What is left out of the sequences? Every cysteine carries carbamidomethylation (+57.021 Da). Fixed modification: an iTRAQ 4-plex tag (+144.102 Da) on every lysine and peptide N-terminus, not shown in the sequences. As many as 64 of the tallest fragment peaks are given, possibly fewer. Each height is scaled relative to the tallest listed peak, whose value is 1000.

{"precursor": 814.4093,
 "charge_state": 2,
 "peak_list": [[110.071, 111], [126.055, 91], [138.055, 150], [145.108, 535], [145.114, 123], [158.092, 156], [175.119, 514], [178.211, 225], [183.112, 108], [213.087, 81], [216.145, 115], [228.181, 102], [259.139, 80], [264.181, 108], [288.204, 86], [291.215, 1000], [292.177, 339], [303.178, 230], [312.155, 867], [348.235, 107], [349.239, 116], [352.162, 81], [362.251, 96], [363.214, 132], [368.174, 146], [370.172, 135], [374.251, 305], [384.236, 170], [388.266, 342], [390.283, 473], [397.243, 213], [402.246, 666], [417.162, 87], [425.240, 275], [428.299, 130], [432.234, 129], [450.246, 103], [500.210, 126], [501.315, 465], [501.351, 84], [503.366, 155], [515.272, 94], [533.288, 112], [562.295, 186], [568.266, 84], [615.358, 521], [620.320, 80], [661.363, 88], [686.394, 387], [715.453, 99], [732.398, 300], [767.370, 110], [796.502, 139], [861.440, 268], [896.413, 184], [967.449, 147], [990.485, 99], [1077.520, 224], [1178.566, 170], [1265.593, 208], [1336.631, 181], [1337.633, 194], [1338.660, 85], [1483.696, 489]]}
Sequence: FASTSEEAVSAQTR
Posterior probability: 99%
Formula: C65[13C]3H110N19[15N]O26 | Mass error: +4.3 ppm | Matched intensity: 34% | Bonds covered: 10 of 13 | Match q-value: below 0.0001 | Precursor neutral mass: 1626.804 Da | Residues whose order the peaks leave open: S10-T13
Annotation: 145.108 intact tag | 158.092 y1-NH3 | 175.119 y1 | 259.139 y2-NH3 | 264.181 a1 | 292.177 b1 | 363.214 b2 | 417.162 internal-SEEA | 432.234 b3-H2O | 450.246 b3 | 533.288 b4-H2O | 562.295 y5 | 620.320 b5-H2O | 661.363 y6 | 732.398 y7 | 767.370 b6 | 861.440 y8 | 896.413 b7 | 967.449 b8 | 990.485 y9 | 1077.520 y10 | 1178.566 y11 | 1265.593 y12 | 1336.631 y13 | 1337.633 y13+i

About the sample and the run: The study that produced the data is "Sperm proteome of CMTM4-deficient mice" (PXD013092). The sample was obtained from Mus musculus. Enzyme: trypsin. Instrument for these spectra: Q Exactive.